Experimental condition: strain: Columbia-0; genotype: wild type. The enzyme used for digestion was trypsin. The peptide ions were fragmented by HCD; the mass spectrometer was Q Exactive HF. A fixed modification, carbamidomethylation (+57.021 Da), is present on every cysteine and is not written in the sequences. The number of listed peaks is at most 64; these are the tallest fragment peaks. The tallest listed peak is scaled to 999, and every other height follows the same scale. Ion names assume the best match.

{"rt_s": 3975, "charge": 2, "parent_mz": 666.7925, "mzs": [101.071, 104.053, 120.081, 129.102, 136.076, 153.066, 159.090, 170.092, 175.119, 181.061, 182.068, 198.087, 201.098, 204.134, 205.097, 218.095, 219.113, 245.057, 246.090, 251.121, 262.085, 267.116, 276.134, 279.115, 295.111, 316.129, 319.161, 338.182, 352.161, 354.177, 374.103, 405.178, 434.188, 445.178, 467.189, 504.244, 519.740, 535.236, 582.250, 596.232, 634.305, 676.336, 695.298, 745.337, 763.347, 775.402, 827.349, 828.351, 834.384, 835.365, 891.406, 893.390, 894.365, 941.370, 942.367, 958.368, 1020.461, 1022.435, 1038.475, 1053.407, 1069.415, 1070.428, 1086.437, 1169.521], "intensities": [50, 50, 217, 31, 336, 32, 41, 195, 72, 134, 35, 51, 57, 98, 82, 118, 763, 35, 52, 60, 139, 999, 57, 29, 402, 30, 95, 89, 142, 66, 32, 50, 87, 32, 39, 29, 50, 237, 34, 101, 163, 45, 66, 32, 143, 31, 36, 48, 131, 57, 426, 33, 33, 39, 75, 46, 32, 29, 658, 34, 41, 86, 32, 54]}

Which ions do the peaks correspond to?
y2 +GK at 204.134, y3 +D at 319.161, y4 +D at 434.188, y5 +T at 535.236, y6 +V at 634.305, y7 +E at 763.347, y8 +A at 834.384, y9 +G at 891.406, y10 +F at 1038.475, y10(2+) at 519.740, y11 +M at 1169.521, b2 +YM at 295.111, y1-18 at 129.102, y7-18 at 745.337, y10-18 at 1020.461, a2 at 267.116, int. FG at 205.097, int. MF-28 at 251.121, int. FGA at 276.134, int. MF at 279.115, int. FGAE at 405.178, immonium M at 104.053, immonium F at 120.081, immonium Y at 136.076

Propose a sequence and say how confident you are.
YMFGAEVTDDGK (confidence 99%)

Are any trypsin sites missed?
There are none.